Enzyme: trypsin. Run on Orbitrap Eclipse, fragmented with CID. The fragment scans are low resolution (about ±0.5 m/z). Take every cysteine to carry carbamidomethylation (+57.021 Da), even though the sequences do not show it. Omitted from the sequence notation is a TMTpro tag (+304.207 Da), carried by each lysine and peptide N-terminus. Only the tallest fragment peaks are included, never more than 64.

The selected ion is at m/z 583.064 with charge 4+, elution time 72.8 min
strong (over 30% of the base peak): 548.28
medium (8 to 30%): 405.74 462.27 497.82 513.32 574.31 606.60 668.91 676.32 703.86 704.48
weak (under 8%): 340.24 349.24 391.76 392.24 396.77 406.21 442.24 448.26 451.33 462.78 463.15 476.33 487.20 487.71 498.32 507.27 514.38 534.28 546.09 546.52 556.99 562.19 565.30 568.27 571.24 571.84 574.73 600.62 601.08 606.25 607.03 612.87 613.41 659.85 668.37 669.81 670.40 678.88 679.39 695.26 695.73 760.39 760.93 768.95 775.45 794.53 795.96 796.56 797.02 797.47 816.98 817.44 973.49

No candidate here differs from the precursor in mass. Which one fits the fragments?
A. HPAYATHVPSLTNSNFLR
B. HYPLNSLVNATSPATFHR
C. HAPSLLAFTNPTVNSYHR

HAPSLLAFTNPTVNSYHR, option C.

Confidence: 0.99
Peak assignments:
| m/z | ion |
|---|---|
| 513.32 | b(2) |
| 462.27 | b(6)++ |
| 703.86 | y(12)++ |
| 497.82 | b(7)++ |
| 574.31 | y(15)+++ |
| 405.74 | b(5)++ |
| 676.32 | y(5) |
| 606.60 | y(16)+++ |
| 562.19 | y(4) |
| 973.49 | y(8) |
| 775.45 | y(6) |
| 442.24 | b(1) |
| 514.38 | b(2) iso1 |